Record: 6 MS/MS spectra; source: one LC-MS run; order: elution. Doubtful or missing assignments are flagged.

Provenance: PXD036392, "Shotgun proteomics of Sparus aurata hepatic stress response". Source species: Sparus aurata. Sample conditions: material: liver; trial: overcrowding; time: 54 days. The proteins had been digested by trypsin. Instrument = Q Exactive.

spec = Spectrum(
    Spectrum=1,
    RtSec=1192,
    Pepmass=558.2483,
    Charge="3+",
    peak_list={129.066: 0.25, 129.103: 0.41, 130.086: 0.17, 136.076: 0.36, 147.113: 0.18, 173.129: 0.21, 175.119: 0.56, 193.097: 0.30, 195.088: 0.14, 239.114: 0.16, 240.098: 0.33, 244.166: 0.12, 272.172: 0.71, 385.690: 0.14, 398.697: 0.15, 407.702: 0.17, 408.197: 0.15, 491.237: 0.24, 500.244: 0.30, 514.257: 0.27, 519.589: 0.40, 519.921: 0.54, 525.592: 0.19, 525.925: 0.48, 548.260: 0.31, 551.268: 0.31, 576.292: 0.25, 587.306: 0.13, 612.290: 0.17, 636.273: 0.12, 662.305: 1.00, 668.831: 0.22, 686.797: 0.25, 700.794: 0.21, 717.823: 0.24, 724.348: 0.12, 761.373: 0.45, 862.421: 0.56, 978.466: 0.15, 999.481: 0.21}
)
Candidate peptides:
1. GYSDRDSYGGGREPR as its M+1 isotope - 45%
Annotated peaks: 175.119 [y_1 +R], 272.172 [y_2 +P], 978.466 [y_9], 636.273 [b_12^2+], 700.794 [b_13^2+ +E], 717.823 [y_13-17^2+], 193.097 [a_2], 136.076 [imm(Y)]

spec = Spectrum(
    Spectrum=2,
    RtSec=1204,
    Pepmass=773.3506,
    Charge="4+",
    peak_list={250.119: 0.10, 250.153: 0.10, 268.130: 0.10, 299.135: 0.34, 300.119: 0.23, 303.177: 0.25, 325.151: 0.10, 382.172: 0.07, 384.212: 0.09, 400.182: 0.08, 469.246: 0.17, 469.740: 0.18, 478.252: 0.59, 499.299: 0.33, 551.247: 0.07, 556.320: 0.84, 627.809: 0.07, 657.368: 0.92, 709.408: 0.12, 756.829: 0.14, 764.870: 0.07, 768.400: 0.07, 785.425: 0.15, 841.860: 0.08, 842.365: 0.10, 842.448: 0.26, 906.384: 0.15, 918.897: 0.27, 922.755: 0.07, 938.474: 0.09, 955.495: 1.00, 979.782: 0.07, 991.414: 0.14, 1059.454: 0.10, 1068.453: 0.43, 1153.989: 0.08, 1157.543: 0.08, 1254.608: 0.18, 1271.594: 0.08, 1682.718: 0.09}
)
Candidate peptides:
1. GPP(ox)GP(ox)P(ox)GP(ox)PGSQGHTGHAGEP(ox)GEP(ox)GQTGPVGAR - 15%
2. GP(ox)PGP(ox)P(ox)GPP(ox)GSQGHTGHAGEP(ox)GEP(ox)GQTGPVGAR - 15%
3. GP(ox)PGPP(ox)GP(ox)P(ox)GSQGHTGHAGEP(ox)GEP(ox)GQTGPVGAR - 5%
Annotated peaks for the first candidate: 303.177 [y_3 +GAR], 499.299 [y_5 +PV], 250.153 [y_5^2+], 556.320 [y_6 +G], 657.368 [y_7 +T], 785.425 [y_8 +Q], 842.448 [y_9 +G], 955.495 [y_10 +P(ox)], 478.252 [y_10^2+], 1254.608 [y_13 +P(ox)GE], 627.809 [y_13^2+], 922.755 [y_29^3+], 268.130 [b_3 +GPP(ox)], 325.151 [b_4 +G], 551.247 [b_6 +P(ox)P(ox)], 918.897 [b_20^2+], 1068.453 [b_23^2+ +P(ox)GE], 768.400 [y_8-17], 384.212 [y_8-18^2+], 938.474 [y_10-17], 469.246 [y_10-18^2+], 469.740 [y_10-17^2+], 250.119 [b_3-18], 1059.454 [b_23-18^2+], 299.135 [internal P(ox)GQ], 300.119 [internal GEP(ox)], 400.182 [internal P(ox)GQT]

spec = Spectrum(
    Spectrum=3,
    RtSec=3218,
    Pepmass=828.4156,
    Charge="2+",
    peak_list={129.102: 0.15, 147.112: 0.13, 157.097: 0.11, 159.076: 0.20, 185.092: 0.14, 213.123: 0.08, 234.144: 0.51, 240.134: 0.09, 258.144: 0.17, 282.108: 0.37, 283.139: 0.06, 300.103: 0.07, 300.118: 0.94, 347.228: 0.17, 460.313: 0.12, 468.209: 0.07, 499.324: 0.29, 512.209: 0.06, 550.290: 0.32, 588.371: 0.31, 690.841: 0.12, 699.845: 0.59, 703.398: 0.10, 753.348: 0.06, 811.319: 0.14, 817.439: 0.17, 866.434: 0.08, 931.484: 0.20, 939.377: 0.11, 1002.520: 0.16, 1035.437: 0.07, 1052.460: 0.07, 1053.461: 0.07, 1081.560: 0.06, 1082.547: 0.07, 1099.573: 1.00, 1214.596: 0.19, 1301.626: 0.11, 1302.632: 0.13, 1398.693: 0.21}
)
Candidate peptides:
1. TGVPSDPANNN(deam)GALISK - 98%
Bonds covered: 14 of 16
Protein: 2-aminomuconic semialdehyde dehydrogenase (ALDH8A1, A0A671W9X5)
Order not shown by the fragments: T1-G2, G12-A13
Annotated peaks: 147.112 [y_1 +K], 234.144 [y_2 +S], 347.228 [y_3 +I], 460.313 [y_4 +L], 588.371 [y_6 +GA], 703.398 [y_7 +N(deam)], 817.439 [y_8 +N], 931.484 [y_9 +N], 1002.520 [y_10 +A], 1099.573 [y_11 +P], 550.290 [y_11^2+], 1214.596 [y_12 +D], 1301.626 [y_13 +S], 1398.693 [y_14 +P], 699.845 [y_14^2+], 159.076 [b_2 +TG], 258.144 [b_3 +V], 129.102 [y_1-18], 1081.560 [y_11-18], 1082.547 [y_11-17], 690.841 [y_14-18^2+], 240.134 [b_3-18], 157.097 [internal GV], 185.092 [internal PS], 282.108 [internal PSD-18], 283.139 [internal PAN], 300.118 [internal PSD], 468.209 [internal PSDPA], 512.209 [internal PANNN(deam)], 1302.632 [y_13 iso1]

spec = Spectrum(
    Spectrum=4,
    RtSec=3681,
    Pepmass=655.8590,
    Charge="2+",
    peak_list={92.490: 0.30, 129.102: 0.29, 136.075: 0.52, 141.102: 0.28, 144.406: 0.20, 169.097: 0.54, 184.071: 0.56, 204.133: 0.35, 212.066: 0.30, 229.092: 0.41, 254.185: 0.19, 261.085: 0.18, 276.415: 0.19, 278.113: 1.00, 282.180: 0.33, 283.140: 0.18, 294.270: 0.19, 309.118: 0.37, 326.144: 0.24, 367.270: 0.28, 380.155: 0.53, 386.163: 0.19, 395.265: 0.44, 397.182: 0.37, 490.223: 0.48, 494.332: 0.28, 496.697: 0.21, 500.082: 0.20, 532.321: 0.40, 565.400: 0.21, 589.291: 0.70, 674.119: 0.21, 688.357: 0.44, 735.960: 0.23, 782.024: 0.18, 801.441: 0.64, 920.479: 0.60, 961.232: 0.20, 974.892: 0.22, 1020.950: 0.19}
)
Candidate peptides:
1. NNPAILVVGNN(deam)GK - 95%
Bonds covered: 8 of 12
Protein: Lectin, mannose-binding, 1 (LMAN1, A0A671VGK8)
Order not shown by the fragments: G9-N11, G12-K13
Annotated peaks: 204.133 [y_2 +GK], 490.223 [y_5 +GNN(deam)], 589.291 [y_6 +V], 688.357 [y_7 +V], 801.441 [y_8 +L], 229.092 [b_2 +NN], 326.144 [b_3 +P], 397.182 [b_4 +A], 129.102 [y_1-18], 212.066 [b_2-17], 309.118 [b_3-17], 380.155 [b_4-17], 282.180 [internal PAI], 283.140 [internal NPA], 386.163 [internal VGNN(deam)], 395.265 [internal PAIL], 494.332 [internal PAILV]

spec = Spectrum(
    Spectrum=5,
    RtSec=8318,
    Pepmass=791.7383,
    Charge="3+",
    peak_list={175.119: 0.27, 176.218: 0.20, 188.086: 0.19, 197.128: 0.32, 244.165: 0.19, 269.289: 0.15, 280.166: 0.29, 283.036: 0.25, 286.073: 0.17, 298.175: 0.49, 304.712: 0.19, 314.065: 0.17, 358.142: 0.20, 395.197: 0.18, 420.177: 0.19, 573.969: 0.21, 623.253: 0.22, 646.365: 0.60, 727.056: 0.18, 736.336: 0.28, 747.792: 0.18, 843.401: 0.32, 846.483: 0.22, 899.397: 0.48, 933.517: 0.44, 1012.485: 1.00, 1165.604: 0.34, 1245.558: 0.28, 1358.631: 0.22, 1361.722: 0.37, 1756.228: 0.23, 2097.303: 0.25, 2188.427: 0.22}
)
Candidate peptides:
1. HN(deam)GAQNLYIPVTMSSIPVFQR - 75%
2. HNGAQN(deam)LYIPVTMSSIPVFQR - 10%
Protein: Neutral alpha-glucosidase AB (GANAB, A0A671WPC5)
Annotated peaks for the first candidate: 175.119 [y_1 +R], 646.365 [y_5], 846.483 [y_7 +SI], 933.517 [y_8 +S], 1165.604 [y_10 +TM], 1361.722 [y_12 +PV], 623.253 [b_6], 736.336 [b_7 +L], 899.397 [b_8 +Y], 1012.485 [b_9 +I], 197.128 [internal PV], 280.166 [internal PVT-18], 298.175 [internal PVT]

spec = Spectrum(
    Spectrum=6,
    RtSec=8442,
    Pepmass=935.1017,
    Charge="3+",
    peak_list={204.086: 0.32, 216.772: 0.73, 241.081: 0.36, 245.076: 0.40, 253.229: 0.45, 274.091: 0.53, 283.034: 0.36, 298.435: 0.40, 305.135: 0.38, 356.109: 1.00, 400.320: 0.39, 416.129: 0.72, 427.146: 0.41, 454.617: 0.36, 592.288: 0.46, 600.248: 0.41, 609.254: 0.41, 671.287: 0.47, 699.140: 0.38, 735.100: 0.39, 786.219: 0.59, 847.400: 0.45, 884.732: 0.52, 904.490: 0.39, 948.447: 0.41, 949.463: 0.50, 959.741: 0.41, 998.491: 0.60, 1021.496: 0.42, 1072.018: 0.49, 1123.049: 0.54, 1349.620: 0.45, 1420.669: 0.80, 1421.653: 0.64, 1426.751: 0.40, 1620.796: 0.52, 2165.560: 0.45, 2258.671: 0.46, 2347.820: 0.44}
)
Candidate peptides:
1. EEDALSYVAGFTVANDVSARDWQMK as its M+1 isotope - 75%
2. EEDALSYVAGFTVAN(deam)DVSARDWQMK - 10%
Protein: Fumarylacetoacetate hydrolase domain containing 2A (FAHD2A, A0A671U587)
Annotated peaks for the first candidate: 592.288 [y_4], 1021.496 [y_8], 1349.620 [y_11 +NDV], 1420.669 [y_12 +A], 1620.796 [y_14 +TV], 948.447 [y_17^2+ +AGF], 1123.049 [y_20^2+ +SYV], 241.081 [b_2-18], 356.109 [b_3-18], 427.146 [b_4-18]